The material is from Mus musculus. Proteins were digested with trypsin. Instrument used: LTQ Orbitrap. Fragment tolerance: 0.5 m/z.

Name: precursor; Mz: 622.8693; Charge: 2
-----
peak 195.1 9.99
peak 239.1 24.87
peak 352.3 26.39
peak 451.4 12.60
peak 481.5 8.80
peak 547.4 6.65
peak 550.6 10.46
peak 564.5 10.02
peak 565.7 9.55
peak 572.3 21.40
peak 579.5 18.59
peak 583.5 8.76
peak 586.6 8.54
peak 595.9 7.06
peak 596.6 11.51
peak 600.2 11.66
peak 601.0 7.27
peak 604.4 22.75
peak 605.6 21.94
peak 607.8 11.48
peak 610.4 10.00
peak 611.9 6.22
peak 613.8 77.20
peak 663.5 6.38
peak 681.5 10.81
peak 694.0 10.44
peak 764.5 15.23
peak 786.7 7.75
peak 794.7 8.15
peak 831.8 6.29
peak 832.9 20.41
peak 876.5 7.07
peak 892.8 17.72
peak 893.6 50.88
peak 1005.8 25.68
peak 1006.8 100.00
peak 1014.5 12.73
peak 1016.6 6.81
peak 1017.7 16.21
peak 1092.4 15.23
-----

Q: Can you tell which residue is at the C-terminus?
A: Residue: lysine (K).

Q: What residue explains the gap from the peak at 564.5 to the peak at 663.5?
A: The spacing of 99.0 matches valine (V), whose residue mass is 99.1.

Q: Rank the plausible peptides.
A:
- THIETVINALK(+6.02) - 99%

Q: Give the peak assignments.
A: y9 = 1006.8; precursor-H2O++ = 613.8; y8 = 893.6; b3 = 352.3; b2 = 239.1; y7 = 764.5; y4 = 451.4; b6 = 681.5; y5 = 564.5; b4 or b9-H2O++ = 481.5; y8-NH3 = 876.5; y5-NH3 = 547.4; y6 = 663.5